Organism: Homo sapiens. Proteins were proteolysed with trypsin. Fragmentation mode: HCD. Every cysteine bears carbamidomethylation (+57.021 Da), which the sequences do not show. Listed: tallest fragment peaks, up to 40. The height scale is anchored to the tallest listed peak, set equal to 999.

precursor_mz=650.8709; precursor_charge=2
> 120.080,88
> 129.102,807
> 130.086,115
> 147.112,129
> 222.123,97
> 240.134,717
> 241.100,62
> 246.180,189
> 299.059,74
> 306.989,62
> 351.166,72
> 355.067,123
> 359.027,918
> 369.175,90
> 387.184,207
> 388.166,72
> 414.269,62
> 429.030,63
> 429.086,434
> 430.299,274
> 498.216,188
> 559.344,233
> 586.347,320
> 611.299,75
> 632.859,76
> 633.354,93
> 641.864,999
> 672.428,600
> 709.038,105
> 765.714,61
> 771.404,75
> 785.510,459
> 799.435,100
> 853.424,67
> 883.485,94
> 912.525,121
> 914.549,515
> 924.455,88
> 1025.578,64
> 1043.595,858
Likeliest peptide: EKEEILEALVK
Est. probability: 0.99
Not ruled out: nothing close
Calculated monoisotopic mass: 1299.7286 Da | Bonds covered: 9 of 10 | Source protein: Tetratricopeptide repeat protein 23-like (TTC23L, Q6PF05) | Position in protein: 155-165 | Protein's organism: Homo sapiens | Order not shown by the fragments: A8-L9
Fragment ions:
> 120.080,88 "?"
> 129.102,807 "y1-H2O"
> 130.086,115 "y1-NH3"
> 147.112,129 "y1"
> 222.123,97 "?"
> 240.134,717 "b2-H2O"
> 241.100,62 "?"
> 246.180,189 "y2"
> 299.059,74 "?"
> 306.989,62 "?"
> 351.166,72 "?"
> 355.067,123 "?"
> 359.027,918 "?"
> 369.175,90 "b3-H2O"
> 387.184,207 "b3"
> 388.166,72 "?"
> 414.269,62 "?"
> 429.030,63 "?"
> 429.086,434 "?"
> 430.299,274 "y4"
> 498.216,188 "b4-H2O"
> 559.344,233 "y5"
> 586.347,320 "y10++"
> 611.299,75 "b5-H2O"
> 632.859,76 "?"
> 633.354,93 "?"
> 641.864,999 "p-H2O++"
> 672.428,600 "y6"
> 709.038,105 "?"
> 765.714,61 "?"
> 771.404,75 "?"
> 785.510,459 "y7"
> 799.435,100 "?"
> 853.424,67 "b7-H2O"
> 883.485,94 "?"
> 912.525,121 "?"
> 914.549,515 "y8"
> 924.455,88 "b8-H2O"
> 1025.578,64 "y9-H2O"
> 1043.595,858 "y9"